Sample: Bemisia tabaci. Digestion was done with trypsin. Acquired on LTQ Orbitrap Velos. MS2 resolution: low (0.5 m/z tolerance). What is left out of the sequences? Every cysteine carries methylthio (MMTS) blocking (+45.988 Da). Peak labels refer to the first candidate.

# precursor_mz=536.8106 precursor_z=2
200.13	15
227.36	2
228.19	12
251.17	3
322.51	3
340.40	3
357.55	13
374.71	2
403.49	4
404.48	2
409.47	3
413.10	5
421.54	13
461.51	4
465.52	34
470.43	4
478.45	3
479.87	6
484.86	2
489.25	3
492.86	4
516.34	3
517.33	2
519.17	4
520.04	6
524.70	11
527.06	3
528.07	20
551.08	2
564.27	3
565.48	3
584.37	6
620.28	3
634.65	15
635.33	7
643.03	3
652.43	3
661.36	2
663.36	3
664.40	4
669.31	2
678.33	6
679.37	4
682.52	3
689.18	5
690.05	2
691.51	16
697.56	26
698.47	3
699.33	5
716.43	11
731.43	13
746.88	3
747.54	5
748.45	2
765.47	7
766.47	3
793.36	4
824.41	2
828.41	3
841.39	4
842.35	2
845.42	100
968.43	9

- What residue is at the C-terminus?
  Lysine, i.e. K.

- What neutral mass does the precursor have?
  From (m/z − 1.00728) × 2 we get 1071.607 Da.

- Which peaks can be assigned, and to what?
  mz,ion
200.13,a2
228.19,b2
470.43,y4
489.25,b4
528.07,precursor-H2O++
584.37,y5
699.33,b6-NH3
716.43,b6
731.43,y6
845.42,y7

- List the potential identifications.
  NINFNLPLK
Estimated confidence: confident, 99%

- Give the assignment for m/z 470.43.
  Peak m/z 470.43 -> y4: the last 4 residues (LPLK), charge 1+.